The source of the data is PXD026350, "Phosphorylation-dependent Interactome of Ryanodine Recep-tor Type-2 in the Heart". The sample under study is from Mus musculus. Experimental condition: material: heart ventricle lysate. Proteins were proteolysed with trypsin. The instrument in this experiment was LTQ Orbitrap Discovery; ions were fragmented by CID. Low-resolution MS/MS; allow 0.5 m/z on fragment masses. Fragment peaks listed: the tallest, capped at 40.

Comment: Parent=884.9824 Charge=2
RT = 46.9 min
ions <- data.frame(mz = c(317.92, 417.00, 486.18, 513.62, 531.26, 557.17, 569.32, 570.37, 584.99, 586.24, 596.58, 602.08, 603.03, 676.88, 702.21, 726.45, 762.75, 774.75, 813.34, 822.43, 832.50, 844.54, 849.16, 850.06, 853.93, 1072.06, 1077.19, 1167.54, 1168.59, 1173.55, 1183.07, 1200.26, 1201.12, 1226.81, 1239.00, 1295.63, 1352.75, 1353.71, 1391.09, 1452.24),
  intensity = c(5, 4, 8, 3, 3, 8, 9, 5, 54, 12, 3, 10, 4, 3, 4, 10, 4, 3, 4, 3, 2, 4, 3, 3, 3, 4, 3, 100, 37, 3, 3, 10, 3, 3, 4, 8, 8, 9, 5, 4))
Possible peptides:
1) [Carbamidomethyl]-LFVGGAPPEFQPSPLR [leaning, 65%]
Observed mass: 1767.950 Da
Interpreted peaks:
- b3, 417.00
- b5, 531.26
- y5, 569.32
- b6, 602.08
- b6 M+1, 603.03
- y13(2+), 676.88
- y14(2+), 726.45
- y7, 844.54
- y10, 1167.54
- y10 M+1, 1168.59
- b11, 1200.26
- b11 M+1, 1201.12
- y12, 1295.63
- y13, 1352.75